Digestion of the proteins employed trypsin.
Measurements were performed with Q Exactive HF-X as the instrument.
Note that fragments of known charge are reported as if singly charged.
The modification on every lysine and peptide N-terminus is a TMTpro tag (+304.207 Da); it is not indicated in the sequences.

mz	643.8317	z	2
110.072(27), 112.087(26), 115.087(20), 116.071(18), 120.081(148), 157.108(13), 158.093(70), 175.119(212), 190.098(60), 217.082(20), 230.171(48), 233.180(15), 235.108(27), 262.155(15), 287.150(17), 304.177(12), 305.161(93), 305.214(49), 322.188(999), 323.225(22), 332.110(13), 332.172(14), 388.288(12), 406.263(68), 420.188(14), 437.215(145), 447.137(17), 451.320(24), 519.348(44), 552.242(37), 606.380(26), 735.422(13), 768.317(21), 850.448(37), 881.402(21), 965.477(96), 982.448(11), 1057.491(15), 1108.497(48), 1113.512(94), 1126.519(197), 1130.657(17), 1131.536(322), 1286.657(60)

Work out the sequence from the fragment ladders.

A precursor at m/z 643.8317 with charge 2+ means a neutral mass of 1285.649 Da.

y series (read from the C-terminus; start 19.018, water plus a proton):
y1 175.119: +156.101 = R
y2 322.188: +147.069 = F
y3 437.215: +115.027 = D
y4 552.242: +115.027 = D
y6 768.317: +216.075 = a gap, perhaps C + L/I, or D + T, or E + S
y7 881.402: +113.085 = L/I
Spacing between the final y ion and MH+: 405.25 = T with the terminal +304.21

Start at 1.007 (a proton) and follow the b series from the N-terminus:
b1 406.263: +405.256 = T with the terminal +304.21
b2 519.348: +113.085 = L/I
b3 606.380: +87.032 = S
b4 735.422: +129.042 = E
b5 850.448: +115.026 = D
b6 965.477: +115.029 = D
End of the b ladder to MH+ - H2O: 303.17 = a gap, perhaps F + R

TLSEDDFR is the matched peptide, and its calculated mass is 1285.647 Da. Telling L from I takes more than these masses.

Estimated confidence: confident, 99%
Fragment assignments:
Imm-R-17	112.087
Imm-F	120.081
y1-18	157.108
y1-17	158.093
y1	175.119
int SE	217.082
y2-18	304.177
y2-17	305.161
intact tag	305.214
y2	322.188
int SED	332.110
b1	406.263
y3-17	420.188
y3	437.215
int SEDD	447.137
b2	519.348
y4	552.242
b3	606.380
b4	735.422
y6	768.317
b5	850.448
y7	881.402
b6	965.477
parent	1286.657